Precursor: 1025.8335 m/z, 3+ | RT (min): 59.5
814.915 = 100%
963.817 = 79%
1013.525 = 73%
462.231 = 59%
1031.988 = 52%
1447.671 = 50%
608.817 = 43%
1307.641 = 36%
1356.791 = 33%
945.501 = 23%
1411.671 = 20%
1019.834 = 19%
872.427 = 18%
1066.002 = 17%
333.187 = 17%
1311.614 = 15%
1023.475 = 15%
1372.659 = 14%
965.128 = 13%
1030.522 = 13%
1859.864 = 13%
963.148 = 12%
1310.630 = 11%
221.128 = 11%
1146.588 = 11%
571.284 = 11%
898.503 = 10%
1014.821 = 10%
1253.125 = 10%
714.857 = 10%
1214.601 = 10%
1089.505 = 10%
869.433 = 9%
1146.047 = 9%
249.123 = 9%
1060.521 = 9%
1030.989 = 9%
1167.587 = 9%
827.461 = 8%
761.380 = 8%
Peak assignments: y3 +ASR 333.19; y4 +E 462.23; y7 +LAD 761.38; y9 +LA 945.50; y10 +D 1060.52; y11^2 +R 608.82; y13^2 +PD 714.86; y15^2 +SL 814.92; y16^2 +D 872.43; y18^2 +W[+3.9949]E 1031.99; y19^2 +D 1089.51; y20^2 +L 1146.05; y23^2 +DTI 1310.63; y25^3 +LR 963.82; b5 571.28; b8 +TIL 898.50; b9 +D 1013.53; b12 +W[+3.9949]ED 1447.67; b16 1859.86; b18^2 +RD 1066.00; b21^2 +LAL 1214.60; b23^2 +AD 1307.64; y13-NH3 1411.67; y18-NH3^2 1023.48; precursor-H2O^3 1019.83
Proposed peptide: GELRDTILDW[+3.9949]EDSLPDRDLALADEASR
Chance of being right: 90%
Modifications: oxidation to kynurenine on W10
Formula: C129H207N37O50
Theoretical neutral mass: 3074.4793 Da
Precursor error: -0.2 ppm
Intensity explained: 80%
Cleavages seen: 16 of 26
From protein: NAD-dependent protein deacylase sirtuin-6 (SIRT6, Q8N6T7)
Position in protein: 179-205
Precursor neutral mass: 3074.479 Da

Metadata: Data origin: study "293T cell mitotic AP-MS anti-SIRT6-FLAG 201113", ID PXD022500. Source organism: Homo sapiens. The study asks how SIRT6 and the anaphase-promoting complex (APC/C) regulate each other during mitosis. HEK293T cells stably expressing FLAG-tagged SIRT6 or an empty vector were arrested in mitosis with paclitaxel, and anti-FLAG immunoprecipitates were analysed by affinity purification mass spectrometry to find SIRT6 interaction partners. Proteins were subjected to digestion with trypsin. Spectra were recorded on Q Exactive HF using HCD fragmentation.